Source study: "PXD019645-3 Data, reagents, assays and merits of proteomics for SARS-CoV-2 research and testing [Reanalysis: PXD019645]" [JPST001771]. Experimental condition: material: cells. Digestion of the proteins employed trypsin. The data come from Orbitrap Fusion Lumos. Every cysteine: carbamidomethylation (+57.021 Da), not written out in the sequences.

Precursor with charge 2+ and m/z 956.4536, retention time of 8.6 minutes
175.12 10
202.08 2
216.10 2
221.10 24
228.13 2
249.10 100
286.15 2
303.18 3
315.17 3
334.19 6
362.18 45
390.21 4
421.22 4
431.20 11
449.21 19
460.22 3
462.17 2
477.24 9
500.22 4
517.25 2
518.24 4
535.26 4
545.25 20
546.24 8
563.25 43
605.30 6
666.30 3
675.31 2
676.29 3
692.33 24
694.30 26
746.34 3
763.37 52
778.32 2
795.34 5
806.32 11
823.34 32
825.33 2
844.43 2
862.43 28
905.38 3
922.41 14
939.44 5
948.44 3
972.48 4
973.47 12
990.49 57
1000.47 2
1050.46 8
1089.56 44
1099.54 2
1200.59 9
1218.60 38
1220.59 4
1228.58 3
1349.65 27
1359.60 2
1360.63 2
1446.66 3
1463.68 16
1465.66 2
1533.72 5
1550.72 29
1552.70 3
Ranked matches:
1) [-17.0265]-QHLSNMEVQVASQSSQR, almost certain
Mods: cyclisation to pyroglutamate on the N-terminus
Formula: C77H126N26O29S
Intensity explained: 93%
Backbone bonds with an ion: 15 of 16
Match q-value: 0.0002
Measured neutral mass: 1910.893 Da
Residues the ladder does not order: Q1-H2
Matched peaks:
- 249.10: b2+
- 990.49: y9+
- 763.37: y7+
- 362.18: b3+
- 1089.56: y10+
- 563.25: b5+
- 1218.60: y11+
- 823.34: b7+
- 1550.72: y14+
- 862.43: y8+
- 1349.65: y12+
- 694.30: b6+
- 692.33: y6+
- 221.10: a2+
- 545.25: b5-H2O+
- 449.21: b4+
- 1463.68: y13+
- 922.41: b8+
- 973.47: y9-NH3+
- 806.32: b7-NH3+
- 431.20: b4-H2O+
- 175.12: y1+
- 1200.59: y11-H2O+
- 477.24: y4+
- 1050.46: b9+
- 605.30: y5+
- 334.19: a3+
- 795.34: a7+
- 390.21: y3+
- 535.26: a5+
- 421.22: a4+
- 972.48: y9-H2O+
- 1446.66: y13-NH3+
- 666.30: a6+
- 676.29: b6-H2O+
- 746.34: y7-NH3+
- 315.17: internal LSN
- 303.18: y2+
- 460.22: y4-NH3+
- 905.38: b8-NH3+
- 462.17: internal SNME
- 675.31: y6-NH3+
- 228.13: internal VQ
- 202.08: internal SN
- 286.15: y2-NH3+
- 216.10: internal SQ
- 844.43: y8-H2O+